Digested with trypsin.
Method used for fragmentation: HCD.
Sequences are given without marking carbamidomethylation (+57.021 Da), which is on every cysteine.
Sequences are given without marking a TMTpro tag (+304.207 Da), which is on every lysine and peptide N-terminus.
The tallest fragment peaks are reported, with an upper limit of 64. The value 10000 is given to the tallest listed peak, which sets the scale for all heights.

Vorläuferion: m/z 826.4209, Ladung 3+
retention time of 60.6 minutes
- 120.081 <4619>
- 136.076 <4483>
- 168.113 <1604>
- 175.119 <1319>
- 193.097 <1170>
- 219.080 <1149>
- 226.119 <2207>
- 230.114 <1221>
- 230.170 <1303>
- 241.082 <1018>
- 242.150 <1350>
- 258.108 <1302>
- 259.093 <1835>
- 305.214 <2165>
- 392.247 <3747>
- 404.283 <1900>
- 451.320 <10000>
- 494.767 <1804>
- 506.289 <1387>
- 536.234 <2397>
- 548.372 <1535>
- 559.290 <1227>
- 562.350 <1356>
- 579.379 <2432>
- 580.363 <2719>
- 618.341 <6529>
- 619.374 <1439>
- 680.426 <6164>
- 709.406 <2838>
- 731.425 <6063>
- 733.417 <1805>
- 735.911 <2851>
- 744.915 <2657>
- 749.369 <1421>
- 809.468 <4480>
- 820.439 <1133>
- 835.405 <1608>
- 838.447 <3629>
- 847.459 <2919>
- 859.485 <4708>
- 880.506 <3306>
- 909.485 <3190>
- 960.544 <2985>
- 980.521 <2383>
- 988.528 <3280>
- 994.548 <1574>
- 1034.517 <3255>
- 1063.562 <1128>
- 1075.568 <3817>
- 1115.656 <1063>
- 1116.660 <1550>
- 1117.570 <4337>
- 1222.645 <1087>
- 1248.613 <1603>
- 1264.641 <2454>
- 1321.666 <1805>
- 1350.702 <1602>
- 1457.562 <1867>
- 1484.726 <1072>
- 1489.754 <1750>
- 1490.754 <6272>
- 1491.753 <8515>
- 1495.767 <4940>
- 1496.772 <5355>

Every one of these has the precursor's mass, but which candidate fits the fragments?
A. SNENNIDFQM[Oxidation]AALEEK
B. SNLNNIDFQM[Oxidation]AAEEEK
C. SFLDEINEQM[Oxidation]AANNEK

B, sequence SNLNNIDFQM[Oxidation]AAEEEK. Series b and y, matched ions: 6 for A, 15 for B and 3 for C.

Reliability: 0.99
Peak identities: 120.081 = imm F, 305.214 = cleaved tag, 392.247 = b1, 451.320 = y1, 506.289 = b2, 562.350 = y2-H2O, 580.363 = y2, 619.374 = b3, 709.406 = y3, 733.417 = b4, 820.439 = y4-H2O, 838.447 = y4, 847.459 = b5, 909.485 = y5, 960.544 = b6, 980.521 = y6, 1063.562 = y7-CH4SO, 1075.568 = b7, 1222.645 = b8, 1350.702 = b9
Probably co-isolated: SPELQEEFGYNAETQK (3+), giving 579.379 = y2, 618.341 = b3, 680.426 = y3, 731.425 = b4, 809.468 = y4, 859.485 = b5, 880.506 = y5, 988.528 = b6, 994.548 = y6, 1117.570 = b7, 1264.641 = b8, 1321.666 = b9, 1484.726 = b10, 1490.754 = y10